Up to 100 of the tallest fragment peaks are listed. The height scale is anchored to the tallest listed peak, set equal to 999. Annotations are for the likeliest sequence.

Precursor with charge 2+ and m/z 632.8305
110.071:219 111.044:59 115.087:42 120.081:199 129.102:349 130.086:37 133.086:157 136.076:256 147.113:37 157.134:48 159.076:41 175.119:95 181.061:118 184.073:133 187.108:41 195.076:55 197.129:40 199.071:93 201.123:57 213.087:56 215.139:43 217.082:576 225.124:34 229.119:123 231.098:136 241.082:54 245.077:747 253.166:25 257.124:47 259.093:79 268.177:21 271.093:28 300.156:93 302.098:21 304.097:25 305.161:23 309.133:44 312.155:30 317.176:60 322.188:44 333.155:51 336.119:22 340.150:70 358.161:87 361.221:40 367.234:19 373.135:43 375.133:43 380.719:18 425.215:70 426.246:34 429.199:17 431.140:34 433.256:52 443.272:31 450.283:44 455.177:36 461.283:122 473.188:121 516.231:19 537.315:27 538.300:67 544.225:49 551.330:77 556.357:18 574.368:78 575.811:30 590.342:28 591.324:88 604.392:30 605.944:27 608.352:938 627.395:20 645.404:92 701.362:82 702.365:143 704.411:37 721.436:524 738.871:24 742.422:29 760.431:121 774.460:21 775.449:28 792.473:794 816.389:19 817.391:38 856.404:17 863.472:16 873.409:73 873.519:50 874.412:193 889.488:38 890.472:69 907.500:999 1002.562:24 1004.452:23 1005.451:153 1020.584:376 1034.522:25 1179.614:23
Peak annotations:
y2 +RF 322.19
y3 +K 450.28
y4 +T 551.33
y5 +G 608.35
y6 +I 721.44
y6 2+ 361.22
y7 +A 792.47
y8 +D 907.50
y9 +L 1020.58
b2 +DE 245.08
b3 +L 358.16
b4 +D 473.19
b5 +A 544.23
y2-NH3 305.16
y3-NH3 433.26
y5-H2O 590.34
y5-NH3 591.32
y6-NH3 704.41
y7-H2O 774.46
y7-NH3 775.45
y8-H2O 889.49
y8-NH3 890.47
b3-H2O 340.15
b4-H2O 455.18
a2 217.08
a5 516.23
internal GT 159.08
internal LD-CO 201.12
internal LD 229.12
internal LDA 300.16
internal ELDA 429.20
internal GTKR 443.27
imm(F) 120.08
Assignment: DELDAIGTKRF
Probability correct: 0.99
Modified residues: none
Calculated mass: 1263.6459 Da
Precursor mass error: +0.4 ppm
Cleavages seen: 8 of 10
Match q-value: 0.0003
Species: Homo sapiens
Measured neutral mass: 1263.646 Da
Stretches of unproven order: D1-E2, R10-F11
Probably mixed in: EEMGDYIRSY [z=2] - b2 259.09, y3 425.22, y4 538.30, y5 701.36, y6 816.39, y7 873.41, y8 1004.45

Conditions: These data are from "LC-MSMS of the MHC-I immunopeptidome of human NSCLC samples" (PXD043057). Origin (species): Homo sapiens. Sample details: material: lung tumor tissue; clinical group: non-small cell lung carcinoma; extract: MHC class I immunoprecipitation (W6/32), eluted peptides. Undigested sample; no protease applied. Acquisition was done on orbitrap.